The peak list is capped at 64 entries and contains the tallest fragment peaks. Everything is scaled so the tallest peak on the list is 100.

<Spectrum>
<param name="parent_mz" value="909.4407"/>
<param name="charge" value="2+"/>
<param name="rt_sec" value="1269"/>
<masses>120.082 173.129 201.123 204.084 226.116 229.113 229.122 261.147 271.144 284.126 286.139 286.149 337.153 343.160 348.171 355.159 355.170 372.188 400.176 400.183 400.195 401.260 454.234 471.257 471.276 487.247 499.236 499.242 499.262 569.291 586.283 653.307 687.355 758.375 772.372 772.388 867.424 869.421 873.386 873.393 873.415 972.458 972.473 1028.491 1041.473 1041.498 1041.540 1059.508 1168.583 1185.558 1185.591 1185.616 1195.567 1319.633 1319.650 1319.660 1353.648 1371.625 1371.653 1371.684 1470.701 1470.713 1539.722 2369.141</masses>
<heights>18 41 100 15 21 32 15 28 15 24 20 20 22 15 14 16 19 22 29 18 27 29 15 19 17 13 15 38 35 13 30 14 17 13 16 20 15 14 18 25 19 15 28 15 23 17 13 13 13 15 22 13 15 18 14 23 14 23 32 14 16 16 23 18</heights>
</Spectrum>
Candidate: DLGNVTADKDGVADVSIE
ID confidence: fairly confident
Next best: none close
Modifications: none
Molecular formula: C75H124N20O32
Monoisotopic mass: 1816.8691 Da
Precursor mass error: -1.2 ppm
Explained intensity: 31%
Backbone bonds with an ion: 8 of 17
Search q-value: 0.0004
From protein: Superoxide dismutase [Cu-Zn] (SOD1, P00441)
Protein's organism: Homo sapiens
Precursor neutral mass: 1816.867 Da
Order not fixed by the main ion series: D1-L2, T6-V12, A13-D14, I17-E18
Labelled peaks:
- y2, 261.147
- y3, 348.171
- y13, 1319.633
- b2, 229.122
- b3, 286.139
- b4, 400.183
- b5, 499.242
- b12, 1185.591
- b14, 1371.625
- b15, 1470.713
- y15-17^2+, 758.375
- b14-18, 1353.648
- b16-18, 1539.722
- a2, 201.123
- a4, 372.188
- a5, 471.257
- internal-DGVA, 343.160

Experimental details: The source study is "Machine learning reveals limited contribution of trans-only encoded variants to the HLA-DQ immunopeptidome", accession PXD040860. Sample origin: Homo sapiens. The sample: run type: fraction series; strain: IHW09090; material: HLA-homozygous B lymphoblastoid cells; medium: RPMI with 15% fetal bovine serum and sodium pyruvate; extract: HLA-DQ-bound peptides (SPVL3 antibody affinity eluate); fraction: RP-HPLC fraction 20. Peptides analyzed as is, no protease digest. Instrument: TripleTOF 5600.